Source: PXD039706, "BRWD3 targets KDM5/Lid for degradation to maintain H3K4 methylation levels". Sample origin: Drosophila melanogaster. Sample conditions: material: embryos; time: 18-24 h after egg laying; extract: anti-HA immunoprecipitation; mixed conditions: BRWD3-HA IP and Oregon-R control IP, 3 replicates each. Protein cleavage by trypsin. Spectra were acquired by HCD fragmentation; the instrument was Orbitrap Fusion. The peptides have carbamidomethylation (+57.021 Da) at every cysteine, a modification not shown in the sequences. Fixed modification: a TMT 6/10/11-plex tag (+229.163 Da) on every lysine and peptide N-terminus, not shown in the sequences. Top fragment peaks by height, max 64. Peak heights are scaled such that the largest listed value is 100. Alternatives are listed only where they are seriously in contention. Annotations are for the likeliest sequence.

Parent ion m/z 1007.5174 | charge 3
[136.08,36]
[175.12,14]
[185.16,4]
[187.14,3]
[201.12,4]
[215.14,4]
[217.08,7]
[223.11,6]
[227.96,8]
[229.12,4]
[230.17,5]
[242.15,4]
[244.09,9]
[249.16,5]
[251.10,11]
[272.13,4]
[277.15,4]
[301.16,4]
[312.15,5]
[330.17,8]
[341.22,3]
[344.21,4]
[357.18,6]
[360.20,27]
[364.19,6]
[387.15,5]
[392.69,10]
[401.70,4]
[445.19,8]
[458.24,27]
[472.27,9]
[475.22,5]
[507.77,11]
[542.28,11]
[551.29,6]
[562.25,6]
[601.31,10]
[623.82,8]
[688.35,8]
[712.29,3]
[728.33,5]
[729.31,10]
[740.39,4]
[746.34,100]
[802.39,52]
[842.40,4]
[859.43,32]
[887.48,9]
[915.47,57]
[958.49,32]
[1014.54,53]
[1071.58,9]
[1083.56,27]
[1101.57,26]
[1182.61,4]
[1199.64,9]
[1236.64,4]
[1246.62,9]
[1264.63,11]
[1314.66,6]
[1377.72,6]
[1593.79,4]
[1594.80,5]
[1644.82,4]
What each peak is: immonium Y (136.08) | y1 (175.12) | internal LT-CO (187.14) | internal DL-CO (201.12) | internal LT (215.14) | internal ES (217.08) | internal SY-CO (223.11) | internal DL (229.12) | cleaved tag (230.17) | internal QL (242.15) | internal DQ (244.09) | internal YL-CO (249.16) | internal SY (251.10) | y2-NH3 (272.13) | internal YL (277.15) | internal LTD-H2O (312.15) | internal LTD (330.17) | internal QLV (341.22) | b1 (344.21) | internal LDQ (357.18) | y3 (360.20) | internal SYL (364.19) | internal PSSD (387.15) | internal TDLD (445.19) | b2 (472.27) | y4 (475.22) | y5 (562.25) | b3 (601.31) | b4 (688.35) | y7-H2O (728.33) | y7-NH3 (729.31) | y7 (746.34) | b5 (802.39) | y8-NH3 (842.40) | y8 (859.43) | a6 (887.48) | b6 (915.47) | y9 (958.49) | b7 (1014.54) | y10 (1071.58) | b8-H2O (1083.56) | b8 (1101.57) | y11-NH3 (1182.61) | y11 (1199.64) | a9 (1236.64) | b9-H2O (1246.62) | b9 (1264.63) | y12 (1314.66) | b10 (1377.72) | b12 (1593.79) | b12 iso1 (1594.80)
Candidate: NQESNLVSYLTDLDQLVIPSSDANR
Reliability: firm
Modifications: only the fixed ones | Error: +0.1 ppm | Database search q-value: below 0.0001 | Precursor neutral mass: 3019.530 Da